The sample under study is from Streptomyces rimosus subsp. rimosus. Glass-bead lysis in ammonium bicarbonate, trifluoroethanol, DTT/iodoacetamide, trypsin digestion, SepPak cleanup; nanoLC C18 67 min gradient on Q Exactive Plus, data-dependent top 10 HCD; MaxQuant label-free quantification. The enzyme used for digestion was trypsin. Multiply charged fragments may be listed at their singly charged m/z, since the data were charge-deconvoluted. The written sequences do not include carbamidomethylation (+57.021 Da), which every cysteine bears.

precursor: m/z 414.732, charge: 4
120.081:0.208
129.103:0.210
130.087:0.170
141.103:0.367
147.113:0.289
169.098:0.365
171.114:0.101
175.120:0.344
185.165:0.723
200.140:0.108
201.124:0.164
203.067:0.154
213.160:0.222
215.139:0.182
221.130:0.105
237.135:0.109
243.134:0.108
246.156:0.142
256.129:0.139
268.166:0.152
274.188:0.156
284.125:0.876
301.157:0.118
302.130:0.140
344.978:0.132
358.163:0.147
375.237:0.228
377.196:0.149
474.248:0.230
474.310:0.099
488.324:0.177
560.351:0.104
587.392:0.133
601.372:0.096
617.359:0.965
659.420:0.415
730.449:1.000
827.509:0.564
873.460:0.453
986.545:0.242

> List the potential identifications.
VHATLVDHLVPPMAR
ID confidence: 0.99

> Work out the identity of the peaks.
175.120 y1+; 237.135 b2+; 246.156 y2+; 377.196 y3+; 474.248 y4+; 873.460 b8+; 986.545 b9+

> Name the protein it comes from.
Aerobic cobaltochelatase subunit CobN (cobN, A0ABY3Z2L9), residues 591 to 605.